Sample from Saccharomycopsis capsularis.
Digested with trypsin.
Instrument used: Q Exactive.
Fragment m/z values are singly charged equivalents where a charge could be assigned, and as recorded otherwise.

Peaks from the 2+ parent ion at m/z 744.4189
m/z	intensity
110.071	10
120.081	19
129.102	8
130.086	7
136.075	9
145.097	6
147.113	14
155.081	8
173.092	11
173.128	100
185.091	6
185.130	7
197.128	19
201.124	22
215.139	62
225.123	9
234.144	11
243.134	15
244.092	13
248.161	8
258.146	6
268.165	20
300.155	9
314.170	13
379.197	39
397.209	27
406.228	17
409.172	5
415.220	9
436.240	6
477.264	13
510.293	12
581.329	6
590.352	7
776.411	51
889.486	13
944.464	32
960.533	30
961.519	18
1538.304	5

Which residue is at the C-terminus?
K, that is, lysine.

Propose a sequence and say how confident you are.
EIATIALGELASATK (0.99)

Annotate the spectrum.
129.102 is y1-H2O+, 130.086 is y1-NH3+, 145.097 is internal AT-CO, 147.113 is y1+, 155.081 is internal AT-H2O, 173.092 is internal AT, 185.130 is internal IA, 215.139 is a2+, 225.123 is b2-H2O+, 243.134 is b2+, 248.161 is y2+, 300.155 is internal LGE, 314.170 is b3+, 397.209 is b4-H2O+, 406.228 is y4+, 415.220 is b4+, 436.240 is y9-H2O++, 477.264 is y5+, 510.293 is b5-H2O+, 581.329 is b6-H2O+, 590.352 is y6+, 776.411 is y8+, 889.486 is y9+, 960.533 is y10+